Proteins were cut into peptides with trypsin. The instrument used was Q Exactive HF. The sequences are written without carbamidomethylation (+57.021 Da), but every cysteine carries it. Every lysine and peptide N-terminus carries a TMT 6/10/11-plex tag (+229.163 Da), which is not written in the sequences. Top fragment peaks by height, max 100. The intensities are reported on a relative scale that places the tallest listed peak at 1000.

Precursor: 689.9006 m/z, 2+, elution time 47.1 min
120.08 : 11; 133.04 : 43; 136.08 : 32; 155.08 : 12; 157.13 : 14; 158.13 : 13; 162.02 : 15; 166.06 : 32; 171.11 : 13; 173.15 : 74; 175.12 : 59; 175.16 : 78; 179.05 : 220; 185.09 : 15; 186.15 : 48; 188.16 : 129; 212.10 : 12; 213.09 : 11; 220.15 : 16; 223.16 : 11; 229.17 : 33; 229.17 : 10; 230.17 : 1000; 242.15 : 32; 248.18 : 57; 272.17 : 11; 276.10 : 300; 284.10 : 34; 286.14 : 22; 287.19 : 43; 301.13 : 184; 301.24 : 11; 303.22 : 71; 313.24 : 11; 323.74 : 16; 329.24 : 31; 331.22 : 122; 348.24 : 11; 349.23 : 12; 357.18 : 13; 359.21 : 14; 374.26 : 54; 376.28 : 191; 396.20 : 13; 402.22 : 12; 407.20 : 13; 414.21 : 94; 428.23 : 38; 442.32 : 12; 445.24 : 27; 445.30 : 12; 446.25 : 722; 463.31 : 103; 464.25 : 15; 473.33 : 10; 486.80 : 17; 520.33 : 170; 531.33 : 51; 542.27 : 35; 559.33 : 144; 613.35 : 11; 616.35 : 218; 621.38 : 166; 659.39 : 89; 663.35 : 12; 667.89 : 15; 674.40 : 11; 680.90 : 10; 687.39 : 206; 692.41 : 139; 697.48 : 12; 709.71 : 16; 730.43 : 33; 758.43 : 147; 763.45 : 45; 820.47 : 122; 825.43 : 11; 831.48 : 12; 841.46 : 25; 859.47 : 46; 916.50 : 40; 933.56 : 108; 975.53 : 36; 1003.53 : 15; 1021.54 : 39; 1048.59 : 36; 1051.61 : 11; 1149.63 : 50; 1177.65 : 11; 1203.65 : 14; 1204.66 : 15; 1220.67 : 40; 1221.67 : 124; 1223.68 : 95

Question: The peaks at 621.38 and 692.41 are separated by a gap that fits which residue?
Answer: The distance between the peaks is 71.03, which fits the residue mass of alanine (A), 71.04.

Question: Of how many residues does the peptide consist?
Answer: It has 10 residues.

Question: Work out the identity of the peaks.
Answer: 376.28 -> y1 +K; 463.31 -> y2 +S; 520.33 -> y3 +G; 621.38 -> y4 +T; 692.41 -> y5 +A; 763.45 -> y6 +A; 820.47 -> y7 +G; 933.56 -> y8 +L; 1048.59 -> y9 +D; 331.22 -> b1 +T; 446.25 -> b2 +D; 559.33 -> b3 +L; 616.35 -> b4 +G; 687.39 -> b5 +A; 758.43 -> b6 +A; 859.47 -> b7 +T; 916.50 -> b8 +G; 1003.53 -> b9 +S; 445.30 -> y2-H2O; 674.40 -> y5-H2O; 428.23 -> b2-H2O; 841.46 -> b7-H2O; 303.22 -> a1; 531.33 -> a3; 659.39 -> a5; 730.43 -> a6; 831.48 -> a7; 975.53 -> a9; 680.90 -> precursor-H2O^2; 171.11 -> int. LG; 242.15 -> int. LGA; 286.14 -> int. DLG; 357.18 -> int. DLGA; 230.17 -> tag ion

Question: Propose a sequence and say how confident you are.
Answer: TDLGAATGSK
Certainty: almost certain